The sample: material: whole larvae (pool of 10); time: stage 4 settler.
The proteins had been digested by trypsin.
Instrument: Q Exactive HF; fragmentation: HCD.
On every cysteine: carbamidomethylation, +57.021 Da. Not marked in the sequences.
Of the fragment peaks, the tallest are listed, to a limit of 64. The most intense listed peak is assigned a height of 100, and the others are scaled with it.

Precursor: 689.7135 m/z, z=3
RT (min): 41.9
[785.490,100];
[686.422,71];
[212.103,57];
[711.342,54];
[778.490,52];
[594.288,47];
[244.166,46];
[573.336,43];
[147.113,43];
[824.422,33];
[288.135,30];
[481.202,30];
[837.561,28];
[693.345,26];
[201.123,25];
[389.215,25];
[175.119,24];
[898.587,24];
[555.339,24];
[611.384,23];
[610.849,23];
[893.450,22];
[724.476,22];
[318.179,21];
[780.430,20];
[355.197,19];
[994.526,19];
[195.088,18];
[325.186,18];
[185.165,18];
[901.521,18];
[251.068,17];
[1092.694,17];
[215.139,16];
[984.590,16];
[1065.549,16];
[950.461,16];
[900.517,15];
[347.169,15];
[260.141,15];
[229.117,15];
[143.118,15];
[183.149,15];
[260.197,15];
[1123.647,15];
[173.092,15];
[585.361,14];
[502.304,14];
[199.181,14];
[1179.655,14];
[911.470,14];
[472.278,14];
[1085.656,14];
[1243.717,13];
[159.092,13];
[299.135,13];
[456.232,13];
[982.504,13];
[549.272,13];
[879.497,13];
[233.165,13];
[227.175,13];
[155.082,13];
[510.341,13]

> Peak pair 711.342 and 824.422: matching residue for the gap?
The difference is 113.080, which corresponds to leucine or isoleucine (L/I), residue mass 113.084.

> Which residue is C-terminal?
Lysine [K].

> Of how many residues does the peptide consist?
The peptide has 20 residues.

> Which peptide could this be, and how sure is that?
HGLATSSGLSATM[Oxidation]LLTHLLK (high)

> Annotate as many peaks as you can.
147.113 is y1 | 195.088 is b2 | 260.197 is y2 | 347.169 is b8-H2O^2+ | 456.232 is b10^2+ | 510.341 is y4 | 549.272 is b6-H2O | 611.384 is y5 | 693.345 is b8-H2O | 711.342 is b8 | 724.476 is y6 | 824.422 is b9 | 837.561 is y7 | 893.450 is b10-H2O | 911.470 is b10 | 982.504 is b11 | 984.590 is y8 | 1065.549 is b12-H2O | 1085.656 is y9 | 1243.717 is y11

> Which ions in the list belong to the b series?
b2, b8, b9, b10 and b11.